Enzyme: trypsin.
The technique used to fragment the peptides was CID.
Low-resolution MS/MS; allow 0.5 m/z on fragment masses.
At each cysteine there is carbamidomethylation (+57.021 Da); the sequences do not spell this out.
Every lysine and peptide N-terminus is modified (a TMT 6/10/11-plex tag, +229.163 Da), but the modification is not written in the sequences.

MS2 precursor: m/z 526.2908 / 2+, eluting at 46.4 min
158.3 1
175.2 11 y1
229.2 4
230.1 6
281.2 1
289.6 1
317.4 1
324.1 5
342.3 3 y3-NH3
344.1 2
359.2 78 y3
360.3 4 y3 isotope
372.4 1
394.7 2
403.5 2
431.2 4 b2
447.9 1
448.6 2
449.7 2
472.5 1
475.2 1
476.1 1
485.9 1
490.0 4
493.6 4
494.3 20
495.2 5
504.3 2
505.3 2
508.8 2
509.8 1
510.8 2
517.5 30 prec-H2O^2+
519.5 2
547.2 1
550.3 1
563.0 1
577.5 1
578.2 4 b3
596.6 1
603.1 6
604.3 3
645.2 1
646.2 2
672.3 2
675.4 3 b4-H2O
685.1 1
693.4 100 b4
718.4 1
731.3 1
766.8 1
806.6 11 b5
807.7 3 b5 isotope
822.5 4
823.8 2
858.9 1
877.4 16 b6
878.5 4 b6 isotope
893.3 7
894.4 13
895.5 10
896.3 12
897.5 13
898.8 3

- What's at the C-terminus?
  Arginine (R)

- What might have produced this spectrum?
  {"SNFDLAR": 0.95}

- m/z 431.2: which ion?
  mz=431.2; ion=b2; description=the first 2 residues (SN), charge 1+

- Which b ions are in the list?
  b2, b3, b4, b5 and b6.

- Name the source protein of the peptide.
  Neurofibromin (Nf1, Q04690, Mus musculus), residues 1472 to 1478.